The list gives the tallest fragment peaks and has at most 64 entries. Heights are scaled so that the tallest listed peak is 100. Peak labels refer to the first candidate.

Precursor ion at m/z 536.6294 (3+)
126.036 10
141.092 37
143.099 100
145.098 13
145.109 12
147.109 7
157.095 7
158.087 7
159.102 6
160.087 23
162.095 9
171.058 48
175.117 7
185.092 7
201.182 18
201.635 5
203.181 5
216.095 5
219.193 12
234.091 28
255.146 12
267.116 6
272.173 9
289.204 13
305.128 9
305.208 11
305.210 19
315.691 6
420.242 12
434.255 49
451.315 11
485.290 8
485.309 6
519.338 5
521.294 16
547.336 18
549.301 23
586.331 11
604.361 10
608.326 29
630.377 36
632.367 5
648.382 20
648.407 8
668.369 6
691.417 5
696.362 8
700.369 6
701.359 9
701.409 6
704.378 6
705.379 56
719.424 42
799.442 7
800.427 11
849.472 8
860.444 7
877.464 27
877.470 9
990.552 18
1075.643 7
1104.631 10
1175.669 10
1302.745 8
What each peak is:
175.117 y1
255.146 y2-NH3
272.173 y2
485.290 y4
521.294 y9-H2O^2+
549.301 b2
586.331 y5
632.367 b3-CH4SO
668.369 a3
696.362 b3
700.369 y6
799.442 y7
ID: [iTRAQ8plex]-PM[Oxidation]FIVNTNVPR
Chance of being right: 90%
Calculated monoisotopic mass: 1606.8808 Da
Precursor mass error: -9.0 ppm
Explained intensity: 12%
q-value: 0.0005
Species: Mus musculus
Measured neutral mass: 1606.866 Da

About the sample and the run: Sample from Mus musculus. Sample conditions: material: cultured fibroblast cells; time: 24 h treatment; medium: DMEM with 10% fetal bovine serum; mixed in run: normal NIH-3T3 and Ras-transformed NIH-3T3 cells treated with vehicle (DMSO), geldanamycin, PU-H71 or pochoxime A. The proteins were cleaved with trypsin. Analysis was carried out on TripleTOF 5600.